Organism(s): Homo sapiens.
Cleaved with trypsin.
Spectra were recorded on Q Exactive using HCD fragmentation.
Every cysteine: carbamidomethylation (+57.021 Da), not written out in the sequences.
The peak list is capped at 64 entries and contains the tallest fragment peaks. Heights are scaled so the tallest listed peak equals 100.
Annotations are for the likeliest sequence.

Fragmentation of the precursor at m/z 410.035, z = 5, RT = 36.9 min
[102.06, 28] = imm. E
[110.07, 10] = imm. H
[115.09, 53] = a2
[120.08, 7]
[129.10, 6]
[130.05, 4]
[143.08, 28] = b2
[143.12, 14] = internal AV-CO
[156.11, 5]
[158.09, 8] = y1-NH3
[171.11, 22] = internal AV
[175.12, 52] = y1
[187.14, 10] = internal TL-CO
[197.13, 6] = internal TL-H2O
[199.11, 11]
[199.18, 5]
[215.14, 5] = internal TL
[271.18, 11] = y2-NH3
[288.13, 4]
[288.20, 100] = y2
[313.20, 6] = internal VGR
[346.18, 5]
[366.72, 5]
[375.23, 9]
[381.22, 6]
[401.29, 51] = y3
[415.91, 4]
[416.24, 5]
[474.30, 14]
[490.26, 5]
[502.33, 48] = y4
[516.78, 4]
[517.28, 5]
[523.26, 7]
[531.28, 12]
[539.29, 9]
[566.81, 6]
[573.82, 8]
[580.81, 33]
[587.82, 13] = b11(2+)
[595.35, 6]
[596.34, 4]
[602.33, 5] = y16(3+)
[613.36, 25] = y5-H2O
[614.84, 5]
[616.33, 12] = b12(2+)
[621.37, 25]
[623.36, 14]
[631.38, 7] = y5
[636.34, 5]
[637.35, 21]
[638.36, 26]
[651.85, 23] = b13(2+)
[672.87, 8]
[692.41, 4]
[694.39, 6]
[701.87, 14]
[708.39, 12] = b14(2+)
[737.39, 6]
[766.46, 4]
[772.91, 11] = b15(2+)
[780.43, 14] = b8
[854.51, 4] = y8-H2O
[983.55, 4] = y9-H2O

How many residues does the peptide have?
Length: 19 residues.

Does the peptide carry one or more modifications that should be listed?
None to report.

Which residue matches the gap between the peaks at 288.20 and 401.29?
The observed gap, 113.09, agrees with the residue mass of leucine or isoleucine (L/I), 113.08.

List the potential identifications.
AAVGRPLDKHEGALETLLR
Estimated confidence: very strong, 99%
Next best: nothing close